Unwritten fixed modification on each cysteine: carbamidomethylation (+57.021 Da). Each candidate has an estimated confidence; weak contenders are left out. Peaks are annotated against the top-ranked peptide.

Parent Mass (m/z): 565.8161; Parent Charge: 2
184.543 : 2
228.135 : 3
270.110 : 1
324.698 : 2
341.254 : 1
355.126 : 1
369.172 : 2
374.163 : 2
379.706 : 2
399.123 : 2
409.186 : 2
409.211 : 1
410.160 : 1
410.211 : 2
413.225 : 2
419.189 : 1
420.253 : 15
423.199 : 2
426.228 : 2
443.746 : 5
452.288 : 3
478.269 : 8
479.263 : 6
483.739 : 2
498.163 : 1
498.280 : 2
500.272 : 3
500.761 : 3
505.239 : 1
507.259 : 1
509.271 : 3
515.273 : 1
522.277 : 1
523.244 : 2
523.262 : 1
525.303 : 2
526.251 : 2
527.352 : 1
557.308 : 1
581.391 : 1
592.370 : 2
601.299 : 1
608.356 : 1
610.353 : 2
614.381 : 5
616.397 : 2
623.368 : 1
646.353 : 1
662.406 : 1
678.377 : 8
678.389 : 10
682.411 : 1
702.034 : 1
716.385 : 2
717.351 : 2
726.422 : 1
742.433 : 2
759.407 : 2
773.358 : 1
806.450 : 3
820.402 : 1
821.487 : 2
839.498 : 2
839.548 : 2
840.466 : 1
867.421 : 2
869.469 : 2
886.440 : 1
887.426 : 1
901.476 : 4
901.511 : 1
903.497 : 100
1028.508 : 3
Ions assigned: y4 = 478.27; y6 = 678.39; y7 = 806.45; y8 = 903.50; y9(2+) = 509.27; b2 = 228.14; y5-64 = 527.35; y8-64 = 839.50; y8-17(2+) = 443.75; y9-18(2+) = 500.27; y9-17(2+) = 500.76; b5-18 = 522.28; b5-17 = 523.24; prec-17(2+) = 557.31; internal PQSLAI = 610.35
ID: INPQSLAIM(ox)K - secure
Mods: oxidation on M9
Theoretical neutral mass: 1129.6165 Da
Precursor error: +1.0 ppm
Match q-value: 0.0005
Organism: Brucella abortus
Observed mass: 1129.618 Da
Stretches of unproven order: S5-L6, A7-K10

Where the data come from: Sampled organism(s): Brucella abortus. Sample conditions: material: cell lysate; extract: Strep-tag affinity pull-down of MpcA (MagStrep XT beads). Protein cleavage by trypsin. Spectra were acquired on timsTOF Pro.